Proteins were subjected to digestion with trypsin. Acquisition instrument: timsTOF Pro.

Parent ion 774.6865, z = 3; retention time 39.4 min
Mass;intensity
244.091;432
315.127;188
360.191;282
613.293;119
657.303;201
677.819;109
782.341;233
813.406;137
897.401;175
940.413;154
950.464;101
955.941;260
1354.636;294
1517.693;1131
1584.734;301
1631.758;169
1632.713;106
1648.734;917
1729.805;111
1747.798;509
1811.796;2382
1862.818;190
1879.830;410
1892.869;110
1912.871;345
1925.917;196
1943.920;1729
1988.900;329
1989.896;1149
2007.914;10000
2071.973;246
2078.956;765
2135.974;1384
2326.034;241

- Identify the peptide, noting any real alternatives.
  1. DAGAPVYMYEFQHRPEM[+15.9949]HK [0.99]

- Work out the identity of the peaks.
  657.303 y5 | 813.406 y6 | 950.464 y7 | 613.293 y9++ | 1354.636 y10 | 677.819 y10++ | 1517.693 y11 | 1648.734 y12 | 1811.796 y13 | 955.941 y14++ | 2007.914 y15 | 2078.956 y16 | 2135.974 y17 | 244.091 b3 | 315.127 b4 | 1584.734 y12-CH4SO | 1747.798 y13-CH4SO | 897.401 y13-H2O++ | 1892.869 y14-H2O | 1943.920 y15-CH4SO | 1989.896 y15-H2O | 2071.973 y17-CH4SO | 360.191 internal PVY

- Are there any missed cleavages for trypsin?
  Zero.

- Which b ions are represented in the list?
  b3 and b4.

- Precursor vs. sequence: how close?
  Expected m/z 774.6859; deviation +0.8 ppm.

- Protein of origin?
  Carboxylic ester hydrolase (A0A8C7VL57, Oncorhynchus mykiss), residues 516 to 534; it is shared, with other genes numbering 9.